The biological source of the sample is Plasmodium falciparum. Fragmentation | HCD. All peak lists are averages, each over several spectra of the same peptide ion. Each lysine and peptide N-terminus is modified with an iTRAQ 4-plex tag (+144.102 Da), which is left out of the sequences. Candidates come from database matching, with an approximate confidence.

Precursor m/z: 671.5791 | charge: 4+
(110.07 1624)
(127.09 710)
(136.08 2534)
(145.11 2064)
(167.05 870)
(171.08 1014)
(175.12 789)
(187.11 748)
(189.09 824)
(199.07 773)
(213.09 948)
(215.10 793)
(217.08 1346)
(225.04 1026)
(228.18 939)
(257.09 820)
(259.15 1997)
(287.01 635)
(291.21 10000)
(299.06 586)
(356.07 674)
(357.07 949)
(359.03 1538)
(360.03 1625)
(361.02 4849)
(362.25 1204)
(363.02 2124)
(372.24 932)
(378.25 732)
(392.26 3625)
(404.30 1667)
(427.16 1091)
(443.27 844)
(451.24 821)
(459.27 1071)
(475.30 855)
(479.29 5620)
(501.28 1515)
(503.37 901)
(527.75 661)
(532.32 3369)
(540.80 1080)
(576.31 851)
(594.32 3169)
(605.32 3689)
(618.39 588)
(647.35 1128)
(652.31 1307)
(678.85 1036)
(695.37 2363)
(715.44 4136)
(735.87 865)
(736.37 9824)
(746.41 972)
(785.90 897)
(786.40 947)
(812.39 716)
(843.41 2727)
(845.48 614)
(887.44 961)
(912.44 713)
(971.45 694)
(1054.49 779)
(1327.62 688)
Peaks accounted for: y1 (291.21), y2 (392.26), y3 (479.29), y4 (594.32), y5 (695.37), b1 (259.15), b2 (372.24), b3 (501.28), b6++ (459.27), b7++ (540.80), b8++ (605.32), b9++ (678.85), b10++ (736.37), b11++ (785.90), b12++ (843.41), y4-H2O (576.31), int ST-H2O (171.08), int DV-CO (187.11), int ST (189.09), int ES-H2O (199.07), int DV (215.10), int ES (217.08), immonium Y (136.08), cleaved tag (145.11), b11++ isotope (786.40)
Assignment: NIESGKYEFDVDSSETDSTK
Chance of being right: 0.99
Close rivals: none close
Molecular formula: C106[13C]9H179N26[15N]3O44
Backbone bonds with an ion: 15 of 19